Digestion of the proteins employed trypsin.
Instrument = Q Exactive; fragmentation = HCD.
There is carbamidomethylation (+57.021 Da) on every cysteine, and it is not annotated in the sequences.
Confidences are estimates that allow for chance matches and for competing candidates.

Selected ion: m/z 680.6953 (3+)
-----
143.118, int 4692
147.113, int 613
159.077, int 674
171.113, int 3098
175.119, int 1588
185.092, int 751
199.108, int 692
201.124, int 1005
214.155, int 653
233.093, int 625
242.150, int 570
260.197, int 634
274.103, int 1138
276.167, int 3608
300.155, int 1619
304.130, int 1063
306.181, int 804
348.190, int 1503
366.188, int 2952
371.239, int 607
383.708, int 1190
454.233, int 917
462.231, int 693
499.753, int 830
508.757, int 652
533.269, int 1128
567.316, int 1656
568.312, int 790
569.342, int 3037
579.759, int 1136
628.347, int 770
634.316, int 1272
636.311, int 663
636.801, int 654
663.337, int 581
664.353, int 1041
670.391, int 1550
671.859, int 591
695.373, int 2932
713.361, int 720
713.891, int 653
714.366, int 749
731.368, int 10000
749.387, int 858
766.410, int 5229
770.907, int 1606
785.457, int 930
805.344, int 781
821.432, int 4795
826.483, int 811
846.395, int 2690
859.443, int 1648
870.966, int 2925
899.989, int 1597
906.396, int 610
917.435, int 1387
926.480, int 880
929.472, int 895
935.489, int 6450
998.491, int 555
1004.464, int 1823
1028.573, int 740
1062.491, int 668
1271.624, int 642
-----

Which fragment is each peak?
175.12 → y1
371.24 → y3
569.34 → y5
670.39 → y6
826.48 → y8
664.35 → y12^2
713.89 → y13^2
770.91 → y14^2
821.43 → y15^2
870.97 → y16^2
935.49 → y17^2
171.11 → b2
300.16 → b3
1271.62 → b12
636.31 → b12^2
276.17 → y5-H2O^2
926.48 → y17-H2O^2
695.37 → b7-H2O
143.12 → a2
199.11 → int(TP)
201.12 → int(VT)

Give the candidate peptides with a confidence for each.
{"AVEVTNVTREDGVTPTPVR": "99%"}

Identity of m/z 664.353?
Peak m/z 664.353 -> y12^2: the last 12 residues (TREDGVTPTPVR), charge 2+.

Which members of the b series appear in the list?
b2, b3 and b12.

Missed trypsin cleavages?
The enzyme failed to cut after R9, giving a count of 1.